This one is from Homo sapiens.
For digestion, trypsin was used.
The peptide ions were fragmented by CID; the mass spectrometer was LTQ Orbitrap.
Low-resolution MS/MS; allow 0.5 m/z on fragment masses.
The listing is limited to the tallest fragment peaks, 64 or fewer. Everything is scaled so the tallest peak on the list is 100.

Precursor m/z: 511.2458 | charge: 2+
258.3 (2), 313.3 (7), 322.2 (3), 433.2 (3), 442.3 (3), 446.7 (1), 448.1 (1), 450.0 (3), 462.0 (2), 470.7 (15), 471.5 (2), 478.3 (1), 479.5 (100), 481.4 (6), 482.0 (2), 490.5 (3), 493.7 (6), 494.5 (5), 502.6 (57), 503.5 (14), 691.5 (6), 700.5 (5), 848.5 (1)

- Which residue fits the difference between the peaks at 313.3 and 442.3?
  The peaks are 129.0 apart, matching glutamate (E) with residue mass 129.0.

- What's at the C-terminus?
  It is arginine (R).

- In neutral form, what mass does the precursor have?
  Neutral mass: 1020.477 Da; formula: (m/z − 1.00728) × 2.

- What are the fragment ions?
  322.2 → y2+ +M(+15.99)R
313.3 → b2+ +RR
442.3 → b3+ +E
700.5 → b5+ +EE
691.5 → y5-H2O+
502.6 → precursor-H2O++

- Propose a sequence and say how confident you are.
  #1 RREEEM(+15.99)R, confident